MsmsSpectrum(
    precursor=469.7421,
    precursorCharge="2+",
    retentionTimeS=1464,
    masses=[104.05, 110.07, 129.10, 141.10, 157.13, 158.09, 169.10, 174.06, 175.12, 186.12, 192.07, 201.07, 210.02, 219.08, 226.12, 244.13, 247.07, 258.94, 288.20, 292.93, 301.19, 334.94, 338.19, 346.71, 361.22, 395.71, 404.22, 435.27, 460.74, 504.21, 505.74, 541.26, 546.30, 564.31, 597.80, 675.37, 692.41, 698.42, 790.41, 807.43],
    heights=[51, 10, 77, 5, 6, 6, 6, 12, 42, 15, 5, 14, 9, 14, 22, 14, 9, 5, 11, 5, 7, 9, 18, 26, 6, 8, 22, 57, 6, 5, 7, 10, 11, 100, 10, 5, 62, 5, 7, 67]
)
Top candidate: MDKEFLR, probability 99%
Calculated monoisotopic mass: 937.4691 Da | Precursor error: +0.5 ppm | Bonds covered: 6 of 6 | Observed mass: 937.470 Da | Residues whose order the peaks leave open: none
Peak labels: 564.31 -> y4 | 807.43 -> y6 | 692.41 -> y5 | 435.27 -> y3 | 104.05 -> immonium M | 175.12 -> y1 | 346.71 -> y5++ | 404.22 -> y6++ | 338.19 -> y5-NH3++ | 244.13 -> DK internal | 219.08 -> a2 | 288.20 -> y2 | 546.30 -> y4-H2O | 247.07 -> b2 | 395.71 -> y6-NH3++ | 790.41 -> y6-NH3 | 158.09 -> y1-NH3 | 460.74 -> precursor-H2O++ | 504.21 -> b4 | 675.37 -> y5-NH3

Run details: Digestion enzyme: trypsin. The mass spectrometer used for acquisition was Q Exactive HF.